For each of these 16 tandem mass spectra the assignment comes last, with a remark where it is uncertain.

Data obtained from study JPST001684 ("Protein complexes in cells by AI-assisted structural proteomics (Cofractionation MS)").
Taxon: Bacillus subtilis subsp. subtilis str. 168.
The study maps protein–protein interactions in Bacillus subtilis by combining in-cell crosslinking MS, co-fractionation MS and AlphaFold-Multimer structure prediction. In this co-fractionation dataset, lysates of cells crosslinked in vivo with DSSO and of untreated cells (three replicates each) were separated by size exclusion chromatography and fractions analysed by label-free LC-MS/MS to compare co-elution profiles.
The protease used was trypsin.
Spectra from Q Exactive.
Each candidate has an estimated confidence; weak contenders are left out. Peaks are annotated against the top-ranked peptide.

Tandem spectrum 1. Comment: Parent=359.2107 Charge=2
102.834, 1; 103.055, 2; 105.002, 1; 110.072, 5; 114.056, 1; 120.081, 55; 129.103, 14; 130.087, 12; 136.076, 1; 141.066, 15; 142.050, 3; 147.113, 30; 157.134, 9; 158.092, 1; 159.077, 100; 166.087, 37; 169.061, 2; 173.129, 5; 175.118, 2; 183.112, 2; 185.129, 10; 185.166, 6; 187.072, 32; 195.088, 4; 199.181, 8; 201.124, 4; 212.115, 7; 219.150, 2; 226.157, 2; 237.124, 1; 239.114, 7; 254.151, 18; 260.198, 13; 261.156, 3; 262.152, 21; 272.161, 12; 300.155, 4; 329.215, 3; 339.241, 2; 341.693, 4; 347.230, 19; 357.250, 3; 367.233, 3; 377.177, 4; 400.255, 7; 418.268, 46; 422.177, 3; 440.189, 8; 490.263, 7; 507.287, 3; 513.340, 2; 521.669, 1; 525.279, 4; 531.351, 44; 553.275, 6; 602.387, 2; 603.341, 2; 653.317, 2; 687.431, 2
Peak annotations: {"y1-18": 129.10, "y1-17": 130.09, "y1": 147.11, "internal AL-28": 157.13, "a2": 159.08, "b2-18": 169.06, "internal AL": 185.13, "b2": 187.07, "y4-17^2": 201.12, "y2": 260.20, "a3": 272.16, "b3": 300.16, "y3-18": 329.22, "y3": 347.23, "y4-18": 400.26, "y4": 418.27, "y5-18": 513.34, "y5": 531.35, "y6": 602.39}
Likeliest peptide: DALASIK (prob. 98%)

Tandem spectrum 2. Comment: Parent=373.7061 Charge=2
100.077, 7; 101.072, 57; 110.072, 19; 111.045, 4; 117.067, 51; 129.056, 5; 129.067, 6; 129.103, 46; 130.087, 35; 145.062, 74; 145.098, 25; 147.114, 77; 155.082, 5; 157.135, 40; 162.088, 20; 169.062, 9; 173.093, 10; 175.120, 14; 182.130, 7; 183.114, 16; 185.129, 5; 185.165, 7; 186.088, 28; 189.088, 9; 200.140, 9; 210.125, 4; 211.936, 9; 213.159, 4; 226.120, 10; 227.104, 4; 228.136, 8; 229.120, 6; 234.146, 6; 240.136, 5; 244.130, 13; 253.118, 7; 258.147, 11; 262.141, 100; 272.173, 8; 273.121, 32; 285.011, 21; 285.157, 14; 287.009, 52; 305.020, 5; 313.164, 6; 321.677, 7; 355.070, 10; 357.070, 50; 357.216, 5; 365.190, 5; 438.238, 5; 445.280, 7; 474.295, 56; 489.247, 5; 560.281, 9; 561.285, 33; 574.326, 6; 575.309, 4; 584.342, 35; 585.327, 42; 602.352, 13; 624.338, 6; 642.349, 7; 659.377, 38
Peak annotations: {"imm. Q": 101.07, "a2": 117.07, "y1-18": 129.10, "y1-17": 130.09, "b2": 145.06, "y1": 147.11, "internal VL-28": 185.17, "internal GQ": 186.09, "internal QV-28": 200.14, "internal VL": 213.16, "internal QV": 228.14, "internal LD": 229.12, "y2-18": 244.13, "y2": 262.14, "b3": 273.12, "internal GQV": 285.16, "y6-17^2": 321.68, "y3-18": 357.22, "y4": 474.30, "y5-18": 584.34, "y5-17": 585.33, "y5": 602.35, "y6-17": 642.35, "y6": 659.38}
Likeliest peptide: SGQVLDK (prob. 85%)

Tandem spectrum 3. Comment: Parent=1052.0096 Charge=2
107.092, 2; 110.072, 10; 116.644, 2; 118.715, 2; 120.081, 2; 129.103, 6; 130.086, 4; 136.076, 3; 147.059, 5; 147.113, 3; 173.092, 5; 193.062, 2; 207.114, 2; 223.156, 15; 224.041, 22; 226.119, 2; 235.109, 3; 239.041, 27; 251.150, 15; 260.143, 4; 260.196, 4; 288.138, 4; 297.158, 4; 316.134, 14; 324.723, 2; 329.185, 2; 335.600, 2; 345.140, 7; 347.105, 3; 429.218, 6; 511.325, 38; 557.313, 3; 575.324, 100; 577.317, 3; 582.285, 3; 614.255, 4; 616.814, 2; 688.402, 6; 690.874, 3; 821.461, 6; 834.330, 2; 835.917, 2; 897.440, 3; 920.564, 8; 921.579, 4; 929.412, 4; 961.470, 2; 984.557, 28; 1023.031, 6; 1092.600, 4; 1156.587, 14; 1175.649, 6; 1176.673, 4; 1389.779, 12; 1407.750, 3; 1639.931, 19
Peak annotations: {"y1-18": 129.10, "y1-17": 130.09, "y1": 147.11, "b2": 173.09, "y2": 260.20, "internal PQA": 297.16, "internal PAM[+15.9949]": 316.13, "b4": 345.14, "internal IPAM[+15.9949]": 429.22, "y5-64": 511.33, "y5": 575.32, "b6-18": 614.26, "y6": 688.40, "b8": 834.33, "b9-18": 929.41, "y9": 984.56, "y11-64": 1092.60, "y14-64": 1407.75}
Likeliest peptide: TAGDC[+71.0371]LSDIGDPQAIPAM[+15.9949]IK (prob. 90%)

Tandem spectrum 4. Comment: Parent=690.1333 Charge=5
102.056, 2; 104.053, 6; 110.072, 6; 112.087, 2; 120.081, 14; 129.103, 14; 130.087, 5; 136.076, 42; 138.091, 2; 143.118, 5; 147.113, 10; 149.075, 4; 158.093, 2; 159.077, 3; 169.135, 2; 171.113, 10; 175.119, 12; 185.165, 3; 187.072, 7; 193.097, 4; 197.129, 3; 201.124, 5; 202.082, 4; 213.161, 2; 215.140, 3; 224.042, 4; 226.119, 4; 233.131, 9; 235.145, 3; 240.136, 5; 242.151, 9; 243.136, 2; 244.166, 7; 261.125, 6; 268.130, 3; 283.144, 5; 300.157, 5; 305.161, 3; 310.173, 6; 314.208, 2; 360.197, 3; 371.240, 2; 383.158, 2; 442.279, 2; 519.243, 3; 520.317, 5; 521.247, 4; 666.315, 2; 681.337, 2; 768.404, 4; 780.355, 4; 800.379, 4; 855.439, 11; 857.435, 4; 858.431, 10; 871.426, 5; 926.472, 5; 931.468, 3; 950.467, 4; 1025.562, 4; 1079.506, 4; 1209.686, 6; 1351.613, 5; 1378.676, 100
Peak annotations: {"imm. E": 102.06, "imm. M": 104.05, "imm. H": 110.07, "imm. F": 120.08, "y1-18": 129.10, "y1-17": 130.09, "imm. Y": 136.08, "y1": 147.11, "internal LVT": 314.21, "internal VM[Oxidation]L": 360.20, "b8": 800.38, "b9": 871.43, "y11": 1351.61}
Likeliest peptide: KAEEAGVDAVM[Oxidation]LVTPYYNKPSQEGMYQHFK (prob. 60%)

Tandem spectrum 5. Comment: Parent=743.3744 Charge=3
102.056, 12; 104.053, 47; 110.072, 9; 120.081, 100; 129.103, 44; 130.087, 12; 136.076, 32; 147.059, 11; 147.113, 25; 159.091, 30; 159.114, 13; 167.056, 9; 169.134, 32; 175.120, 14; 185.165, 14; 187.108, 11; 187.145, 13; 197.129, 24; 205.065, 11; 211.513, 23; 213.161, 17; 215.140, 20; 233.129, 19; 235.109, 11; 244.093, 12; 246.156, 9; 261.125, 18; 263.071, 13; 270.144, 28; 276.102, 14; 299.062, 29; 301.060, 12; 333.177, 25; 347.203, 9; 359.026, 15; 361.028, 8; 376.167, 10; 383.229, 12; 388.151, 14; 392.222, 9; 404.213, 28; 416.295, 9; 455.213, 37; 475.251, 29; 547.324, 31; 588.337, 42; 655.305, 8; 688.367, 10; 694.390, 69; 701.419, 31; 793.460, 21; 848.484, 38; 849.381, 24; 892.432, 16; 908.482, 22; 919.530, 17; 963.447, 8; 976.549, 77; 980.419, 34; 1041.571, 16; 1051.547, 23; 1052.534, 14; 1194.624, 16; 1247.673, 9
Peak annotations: {"imm. E": 102.06, "imm. M": 104.05, "imm. F": 120.08, "y1-18": 129.10, "y1-17": 130.09, "y1": 147.11, "a2": 159.11, "b2": 187.11, "internal TI-28": 187.15, "internal TI-18": 197.13, "internal GM[+15.9949]": 205.07, "internal TI": 215.14, "b3-18": 270.14, "internal GM[+15.9949]A": 276.10, "y3": 333.18, "b4-18": 383.23, "y4": 404.21, "y5": 475.25, "y6": 588.34, "b6": 688.37, "y7": 701.42, "y8": 848.48, "b8": 892.43, "y9": 919.53, "y10": 976.55, "y12": 1194.62}
Likeliest peptide: VSTIC[+71.0371]IGM[+15.9949]AASMGAFLLAAGEK (prob. 90%)

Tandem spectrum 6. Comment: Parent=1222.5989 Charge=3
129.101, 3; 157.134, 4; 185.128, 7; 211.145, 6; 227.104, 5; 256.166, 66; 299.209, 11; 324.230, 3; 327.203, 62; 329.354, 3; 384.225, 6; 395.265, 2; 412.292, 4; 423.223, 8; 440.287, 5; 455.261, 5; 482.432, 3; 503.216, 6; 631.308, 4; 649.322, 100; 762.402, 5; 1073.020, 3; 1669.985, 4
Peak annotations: {"y1-18": 129.10, "internal AL-28": 157.13, "internal AL": 185.13, "internal IP": 211.15, "internal PE": 227.10, "b3": 256.17, "a4": 299.21, "b4": 327.20, "a5": 412.29, "y3": 423.22, "b5": 440.29, "internal PEFE": 503.22, "y5-18": 631.31, "y5": 649.32, "y6": 762.40, "y20-18^2": 1073.02}
Likeliest peptide: AALAIGADGVMAEVHPDPSVALSDSAQQMAIPEFEK (prob. 60%)

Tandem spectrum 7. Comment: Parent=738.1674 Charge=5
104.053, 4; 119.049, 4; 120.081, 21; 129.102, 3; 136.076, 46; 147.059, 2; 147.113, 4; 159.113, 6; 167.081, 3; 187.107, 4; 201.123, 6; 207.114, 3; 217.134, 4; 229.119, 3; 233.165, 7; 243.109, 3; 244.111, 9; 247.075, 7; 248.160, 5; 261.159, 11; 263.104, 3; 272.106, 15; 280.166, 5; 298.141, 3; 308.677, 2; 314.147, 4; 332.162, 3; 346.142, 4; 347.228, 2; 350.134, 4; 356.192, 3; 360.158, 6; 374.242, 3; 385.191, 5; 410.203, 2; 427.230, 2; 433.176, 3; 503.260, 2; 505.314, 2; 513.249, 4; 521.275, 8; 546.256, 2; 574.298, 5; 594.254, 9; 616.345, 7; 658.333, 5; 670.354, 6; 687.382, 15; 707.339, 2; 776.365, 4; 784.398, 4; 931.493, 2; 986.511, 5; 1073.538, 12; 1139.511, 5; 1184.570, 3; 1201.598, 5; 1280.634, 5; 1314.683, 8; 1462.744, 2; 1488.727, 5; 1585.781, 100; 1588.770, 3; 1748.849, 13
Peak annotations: {"imm. M": 104.05, "imm. F": 120.08, "y1-18": 129.10, "imm. Y": 136.08, "y1": 147.11, "internal SV-28": 159.11, "internal SV": 187.11, "internal LS": 201.12, "internal DL": 229.12, "a2": 233.17, "internal NQ": 243.11, "internal PC[+71.0371]-28": 244.11, "internal MD": 247.08, "y2": 248.16, "b2": 261.16, "internal FD": 263.10, "internal PC[+71.0371]": 272.11, "internal NQA": 314.15, "internal PFS": 332.16, "internal VMD": 346.14, "y3": 347.23, "internal SFD": 350.13, "internal LNQ": 356.19, "internal MDL": 360.16, "b3": 374.24, "internal PC[+71.0371]L": 385.19, "internal LNQA": 427.23, "internal SVMD": 433.18, "y4-18": 503.26, "internal PC[+71.0371]LQ": 513.25, "y4": 521.28, "internal PFSFD": 594.25, "b5": 616.35, "y5": 658.33, "b6-17": 670.35, "b6": 687.38, "internal PFSFDL": 707.34, "y9": 986.51, "y10": 1073.54, "y11-17": 1184.57, "y11": 1201.60, "b11": 1280.63, "y12": 1314.68, "b13-18": 1462.74, "y13": 1488.73, "y14": 1585.78, "y15": 1748.85}
Likeliest peptide: IFLNQAPFSFDLSVMDLYPC[+71.0371]LQSGGTLHC[+71.0371]VTK (prob. 90%)

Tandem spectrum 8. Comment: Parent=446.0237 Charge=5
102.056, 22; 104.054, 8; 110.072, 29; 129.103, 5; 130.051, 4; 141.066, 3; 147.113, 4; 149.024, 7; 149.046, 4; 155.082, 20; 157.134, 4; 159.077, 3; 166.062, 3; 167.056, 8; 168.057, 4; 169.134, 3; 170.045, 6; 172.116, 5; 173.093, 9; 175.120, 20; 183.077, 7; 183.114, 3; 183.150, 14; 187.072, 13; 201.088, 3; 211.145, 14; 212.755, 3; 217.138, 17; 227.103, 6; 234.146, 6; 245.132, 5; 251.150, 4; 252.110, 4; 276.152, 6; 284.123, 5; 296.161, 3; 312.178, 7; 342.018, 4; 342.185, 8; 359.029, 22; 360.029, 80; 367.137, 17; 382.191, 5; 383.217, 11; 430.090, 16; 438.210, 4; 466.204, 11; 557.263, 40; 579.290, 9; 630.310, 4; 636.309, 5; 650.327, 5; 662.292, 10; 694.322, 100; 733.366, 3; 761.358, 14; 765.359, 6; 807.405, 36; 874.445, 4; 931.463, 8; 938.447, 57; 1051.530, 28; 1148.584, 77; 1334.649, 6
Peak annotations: {"a1": 102.06, "imm. M": 104.05, "imm. H": 110.07, "internal GE-28": 159.08, "a2": 173.09, "y1": 175.12, "b2-18": 183.08, "internal PL-28": 183.15, "internal GE": 187.07, "b2": 201.09, "internal PL": 211.15, "internal LM-28": 217.14, "internal EP": 227.10, "internal LM": 245.13, "internal IH": 251.15, "internal NH": 252.11, "internal GEP": 284.12, "b3-18": 296.16, "y2": 312.18, "internal PLM": 342.19, "internal DNH": 367.14, "internal MIH": 382.19, "y3": 383.22, "internal DNHV": 466.20, "y4": 557.26, "b11-18^2": 579.29, "y10-18^2": 630.31, "b6-18": 662.29, "y5": 694.32, "b7-18": 761.36, "y6": 807.41, "b8-18": 874.45, "b9-18": 931.46, "y7": 938.45, "y8": 1051.53, "y9": 1148.58, "y11": 1334.65}
Likeliest peptide: EALDNHVIGEPLMIHC[+71.0371]AHR (prob. 90%)

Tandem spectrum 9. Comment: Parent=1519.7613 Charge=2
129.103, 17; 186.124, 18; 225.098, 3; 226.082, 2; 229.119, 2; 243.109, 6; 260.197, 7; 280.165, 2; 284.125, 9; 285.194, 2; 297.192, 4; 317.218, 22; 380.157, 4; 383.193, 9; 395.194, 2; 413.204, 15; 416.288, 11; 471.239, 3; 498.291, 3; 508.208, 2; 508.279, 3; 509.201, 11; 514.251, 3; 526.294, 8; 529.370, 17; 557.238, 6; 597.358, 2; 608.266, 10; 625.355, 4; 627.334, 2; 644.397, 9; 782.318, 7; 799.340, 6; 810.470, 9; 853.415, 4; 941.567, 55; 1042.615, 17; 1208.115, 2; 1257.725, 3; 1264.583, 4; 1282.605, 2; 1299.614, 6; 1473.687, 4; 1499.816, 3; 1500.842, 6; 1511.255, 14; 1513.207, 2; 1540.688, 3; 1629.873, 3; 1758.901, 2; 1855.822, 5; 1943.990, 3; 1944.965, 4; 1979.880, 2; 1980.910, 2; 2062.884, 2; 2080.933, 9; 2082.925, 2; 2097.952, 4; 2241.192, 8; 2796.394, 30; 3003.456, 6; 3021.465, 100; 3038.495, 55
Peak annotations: {"internal GK": 186.12, "b2-18": 225.10, "b2-17": 226.08, "internal EV": 229.12, "b2": 243.11, "y2": 260.20, "internal PGE": 284.13, "internal VGK": 285.19, "internal PAK": 297.19, "y3": 317.22, "b4-17": 380.16, "internal PGEV": 383.19, "internal PSLD": 413.20, "y4": 416.29, "internal C[+71.0371]PAK": 471.24, "b5-17": 509.20, "y5": 529.37, "internal PGEVC[+71.0371]": 557.24, "b6-17": 608.27, "internal PSLDLV": 625.36, "y6": 644.40, "b7-17": 782.32, "b7": 799.34, "y9": 941.57, "y10": 1042.62, "b11-17": 1264.58, "y15": 1499.82, "prec-17^2": 1511.26, "y18": 1943.99, "b18-17": 1979.88, "b19-17": 2080.93, "b19": 2097.95, "y26": 2796.39, "prec": 3038.50}
Likeliest peptide: QNPGEVC[+71.0371]PAKWEEGGETLTPSLDLVGKI (prob. 90%)

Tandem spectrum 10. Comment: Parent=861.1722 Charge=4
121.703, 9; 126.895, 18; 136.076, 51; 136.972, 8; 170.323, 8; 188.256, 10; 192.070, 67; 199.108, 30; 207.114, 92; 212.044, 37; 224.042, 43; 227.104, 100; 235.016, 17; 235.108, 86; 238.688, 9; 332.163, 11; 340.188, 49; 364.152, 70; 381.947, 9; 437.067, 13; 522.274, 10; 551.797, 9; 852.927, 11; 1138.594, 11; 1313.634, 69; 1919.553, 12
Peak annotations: {"imm. Y": 136.08, "internal PE-28": 199.11, "a2": 207.11, "internal PE": 227.10, "b2": 235.11, "internal PYA": 332.16, "internal ELP": 340.19, "b3": 364.15, "y4": 522.27, "y22^2": 1313.63}
Likeliest peptide: AYELPELPYAYDALEPHIDKETM[Oxidation]TIHHTK (prob. 60%)

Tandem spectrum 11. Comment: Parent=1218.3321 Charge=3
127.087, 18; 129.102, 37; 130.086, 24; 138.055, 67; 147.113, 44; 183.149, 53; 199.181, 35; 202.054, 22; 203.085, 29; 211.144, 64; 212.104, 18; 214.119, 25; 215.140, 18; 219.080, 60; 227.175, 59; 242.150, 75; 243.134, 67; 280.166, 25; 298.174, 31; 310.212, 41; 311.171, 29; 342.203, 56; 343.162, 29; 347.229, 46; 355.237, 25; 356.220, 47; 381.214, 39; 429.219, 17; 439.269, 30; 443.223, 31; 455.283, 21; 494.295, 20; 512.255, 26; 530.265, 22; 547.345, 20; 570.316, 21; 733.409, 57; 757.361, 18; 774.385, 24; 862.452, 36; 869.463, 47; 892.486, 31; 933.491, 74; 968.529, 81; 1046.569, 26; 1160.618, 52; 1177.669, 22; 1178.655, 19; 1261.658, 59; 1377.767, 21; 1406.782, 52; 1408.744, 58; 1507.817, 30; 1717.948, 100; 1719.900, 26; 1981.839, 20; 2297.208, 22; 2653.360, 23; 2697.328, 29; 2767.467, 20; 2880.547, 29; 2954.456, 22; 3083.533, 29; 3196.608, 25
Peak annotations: {"y1-18": 129.10, "y1-17": 130.09, "y1": 147.11, "internal PI-28": 183.15, "a2": 199.18, "internal PI": 211.14, "internal PN": 212.10, "internal NV": 214.12, "y4-17^2": 215.14, "b2": 227.18, "internal LE": 243.13, "internal PSL-18": 280.17, "internal PSL": 298.17, "internal PIV": 310.21, "internal PNV": 311.17, "internal LEV": 342.20, "y3": 347.23, "b3": 356.22, "internal PSLM": 429.22, "internal VKPN": 439.27, "b4": 455.28, "internal PSLMT": 530.27, "y5": 547.35, "b5": 570.32, "y7": 733.41, "y8": 862.45, "b8": 869.46, "y9": 933.49, "b9": 968.53, "y10": 1046.57, "y11": 1160.62, "y12": 1261.66, "b13": 1406.78, "y13": 1408.74, "y14": 1507.82, "y16": 1717.95, "y26-17": 2767.47}
Likeliest peptide: LLEVDLDAVKPNVPSLMTPIVFTNLAEGETVSIK (prob. 99%)

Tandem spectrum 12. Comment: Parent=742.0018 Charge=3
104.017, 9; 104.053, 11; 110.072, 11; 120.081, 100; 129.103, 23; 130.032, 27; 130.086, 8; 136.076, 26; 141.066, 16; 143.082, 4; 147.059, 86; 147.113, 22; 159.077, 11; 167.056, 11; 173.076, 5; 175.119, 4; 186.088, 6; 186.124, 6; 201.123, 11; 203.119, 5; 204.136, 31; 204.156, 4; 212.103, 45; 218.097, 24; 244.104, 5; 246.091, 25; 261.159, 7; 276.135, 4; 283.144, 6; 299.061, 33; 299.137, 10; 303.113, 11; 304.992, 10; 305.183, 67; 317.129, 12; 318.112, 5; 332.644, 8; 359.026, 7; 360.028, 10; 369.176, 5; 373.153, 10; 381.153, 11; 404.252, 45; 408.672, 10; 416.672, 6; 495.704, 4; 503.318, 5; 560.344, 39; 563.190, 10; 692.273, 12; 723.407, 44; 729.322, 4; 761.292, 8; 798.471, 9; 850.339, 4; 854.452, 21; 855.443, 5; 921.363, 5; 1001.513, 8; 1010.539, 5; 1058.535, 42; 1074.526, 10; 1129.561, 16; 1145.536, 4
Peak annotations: {"imm. M": 104.05, "imm. F": 120.08, "y1-18": 129.10, "y1-17": 130.09, "imm. Y": 136.08, "internal SA-18": 141.07, "internal AA": 143.08, "y1": 147.11, "internal SA": 159.08, "y2-18": 186.12, "internal IS": 201.12, "y2": 204.14, "a2": 218.10, "b2": 246.09, "internal AGF": 276.14, "internal C[+71.0371]AG": 303.11, "y3": 305.18, "b3": 317.13, "y4": 404.25, "y5": 503.32, "y6": 560.34, "b6": 692.27, "y7": 723.41, "b7-18": 761.29, "b8": 850.34, "y8": 854.45, "b9": 921.36, "y9": 1001.51, "y10": 1058.54, "y11": 1129.56}
Likeliest peptide: AC[+71.0371]AM[+15.9949]DISAAC[+71.0371]AGFMYGVVTGK (prob. 90%)

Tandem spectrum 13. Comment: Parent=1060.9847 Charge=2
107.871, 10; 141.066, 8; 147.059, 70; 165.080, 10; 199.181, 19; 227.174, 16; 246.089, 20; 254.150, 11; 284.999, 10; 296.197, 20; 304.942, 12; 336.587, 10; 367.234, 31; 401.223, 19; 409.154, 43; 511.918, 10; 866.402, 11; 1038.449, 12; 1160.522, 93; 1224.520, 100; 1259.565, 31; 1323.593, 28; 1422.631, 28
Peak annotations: {"a2": 199.18, "b2": 227.17, "b3": 401.22, "internal C[+71.0371]AY": 409.15, "y7": 866.40, "y9": 1038.45, "y11-64": 1160.52, "y11": 1224.52, "y12": 1323.59}
Likeliest peptide: LLC[+71.0371]AYYVGEGDISSQEM[+15.9949]R (prob. 90%)

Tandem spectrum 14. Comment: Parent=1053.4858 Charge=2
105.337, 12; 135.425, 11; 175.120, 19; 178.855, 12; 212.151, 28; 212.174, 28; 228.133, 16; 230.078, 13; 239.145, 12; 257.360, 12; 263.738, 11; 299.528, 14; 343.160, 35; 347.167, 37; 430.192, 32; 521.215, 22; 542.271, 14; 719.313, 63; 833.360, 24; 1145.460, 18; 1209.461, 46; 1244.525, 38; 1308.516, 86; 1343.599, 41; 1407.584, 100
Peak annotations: {"y1": 175.12, "internal LN": 228.13, "internal ND": 230.08, "internal LND": 343.16, "y3": 347.17, "internal LNDS": 430.19, "y4": 521.22, "y6": 719.31, "y7": 833.36, "y10-64": 1145.46, "y10": 1209.46, "y11-64": 1244.53, "y11": 1308.52, "y12-64": 1343.60, "y12": 1407.58}
Likeliest peptide: GVLNDSIVVDM[+15.9949]NNPTC[+71.0371]GDR (prob. 90%)

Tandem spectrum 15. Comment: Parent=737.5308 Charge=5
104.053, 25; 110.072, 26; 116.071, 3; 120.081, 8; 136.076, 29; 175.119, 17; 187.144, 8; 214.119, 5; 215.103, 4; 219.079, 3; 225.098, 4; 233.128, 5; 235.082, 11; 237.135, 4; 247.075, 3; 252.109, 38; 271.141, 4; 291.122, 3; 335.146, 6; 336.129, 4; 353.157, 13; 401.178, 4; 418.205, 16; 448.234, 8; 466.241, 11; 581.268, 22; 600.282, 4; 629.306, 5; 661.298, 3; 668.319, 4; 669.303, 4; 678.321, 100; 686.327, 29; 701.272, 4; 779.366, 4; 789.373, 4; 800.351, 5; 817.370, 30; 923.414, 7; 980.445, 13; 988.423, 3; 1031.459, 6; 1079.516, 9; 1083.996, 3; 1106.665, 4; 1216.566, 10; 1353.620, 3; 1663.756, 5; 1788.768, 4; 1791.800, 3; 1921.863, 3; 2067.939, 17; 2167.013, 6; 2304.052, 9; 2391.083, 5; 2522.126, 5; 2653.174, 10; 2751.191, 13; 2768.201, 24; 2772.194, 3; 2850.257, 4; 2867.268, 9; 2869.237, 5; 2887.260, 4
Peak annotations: {"imm. M": 104.05, "imm. H": 110.07, "imm. F": 120.08, "imm. Y": 136.08, "y1": 175.12, "internal VD": 215.10, "internal MS": 219.08, "internal SH": 225.10, "b2-17": 235.08, "internal HV": 237.14, "internal DM": 247.08, "b2": 252.11, "b3-18": 335.15, "b3-17": 336.13, "b3": 353.16, "y3-17": 401.18, "y3": 418.21, "b4-18": 448.23, "b4": 466.24, "y4": 581.27, "y10-17^2": 600.28, "b5": 629.31, "y5-17": 661.30, "b6-18": 668.32, "b6-17": 669.30, "y5": 678.32, "b6": 686.33, "y6": 779.37, "a7": 789.37, "b7-17": 800.35, "b7": 817.37, "y22^3": 923.41, "y8": 980.45, "b9": 1031.46, "y9": 1079.52, "y17^2": 1084.00, "y10": 1216.57, "y11": 1353.62, "y13": 1663.76, "y14": 1791.80, "y16": 2067.94, "y17": 2167.01, "y18": 2304.05, "y19": 2391.08, "y20": 2522.13, "y21": 2653.17, "y22-17": 2751.19, "y22": 2768.20, "y23-17": 2850.26, "y23": 2867.27, "b24-18": 2887.26}
Likeliest peptide: NHTIYGMVDMMSHVFEQYFHHVSNTPYQDR (prob. 99%)

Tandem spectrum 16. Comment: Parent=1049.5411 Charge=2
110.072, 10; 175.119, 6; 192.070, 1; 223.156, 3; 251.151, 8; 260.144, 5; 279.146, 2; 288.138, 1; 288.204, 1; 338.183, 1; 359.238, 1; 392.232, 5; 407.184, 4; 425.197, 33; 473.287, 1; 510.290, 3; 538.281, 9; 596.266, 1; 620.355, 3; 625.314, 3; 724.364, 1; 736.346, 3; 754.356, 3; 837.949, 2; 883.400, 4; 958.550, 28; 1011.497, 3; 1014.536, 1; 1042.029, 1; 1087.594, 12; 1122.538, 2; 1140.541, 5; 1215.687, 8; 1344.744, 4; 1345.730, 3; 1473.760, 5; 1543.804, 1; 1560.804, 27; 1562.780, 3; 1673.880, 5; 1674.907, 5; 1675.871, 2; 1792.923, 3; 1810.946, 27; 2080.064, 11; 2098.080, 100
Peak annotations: {"imm. H": 110.07, "y1": 175.12, "internal IH-28": 223.16, "internal IH": 251.15, "a2": 260.14, "b2": 288.14, "y2": 288.20, "internal HLS": 338.18, "y3": 359.24, "b3-18": 407.18, "b3": 425.20, "y4": 473.29, "a4": 510.29, "b4": 538.28, "y5": 620.36, "b5": 625.31, "b6-18": 736.35, "b6": 754.36, "b7": 883.40, "y8": 958.55, "b8": 1011.50, "y9": 1087.59, "b9": 1140.54, "y10": 1215.69, "y12": 1473.76, "y13": 1560.80, "y14": 1673.88, "y15-18": 1792.92, "y15": 1810.95, "prec": 2098.08}
Likeliest peptide: C[+71.0371]IHLSEEKEPQIFNAIR (prob. 90%)